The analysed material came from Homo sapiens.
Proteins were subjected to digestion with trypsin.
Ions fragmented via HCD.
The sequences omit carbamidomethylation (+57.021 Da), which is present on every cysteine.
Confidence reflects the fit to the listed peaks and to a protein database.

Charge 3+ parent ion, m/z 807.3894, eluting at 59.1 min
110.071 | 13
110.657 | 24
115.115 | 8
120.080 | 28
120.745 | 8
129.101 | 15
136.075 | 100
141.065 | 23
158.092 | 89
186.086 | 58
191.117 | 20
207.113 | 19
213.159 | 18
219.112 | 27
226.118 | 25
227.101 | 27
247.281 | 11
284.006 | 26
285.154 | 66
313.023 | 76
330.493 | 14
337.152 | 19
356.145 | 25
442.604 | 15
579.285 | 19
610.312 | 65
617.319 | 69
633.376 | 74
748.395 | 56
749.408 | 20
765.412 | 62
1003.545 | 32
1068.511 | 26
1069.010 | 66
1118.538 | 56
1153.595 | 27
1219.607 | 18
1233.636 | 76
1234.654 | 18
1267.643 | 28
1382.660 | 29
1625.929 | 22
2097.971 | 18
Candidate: NAVNDAGFHLNNQ[Deamidated]LYDIITMR, 0.80; NAVNDAGFHLNN[Deamidated]QLYDIITMR, 0.05
The site of the modification is ambiguous.
Protein: Calpain-3 (CAPN3, P20807) | Protein positions: 749-769 | Organism: Homo sapiens | Neutral mass: 2419.146 Da
Peak assignments, assuming the first:
110.071: imm H
120.080: imm F
136.075: imm Y
158.092: a2
186.086: b2
285.154: b3
633.376: y5
748.395: y6
1068.511: y18^2
1153.595: y9
1267.643: y10
2097.971: b19-NH3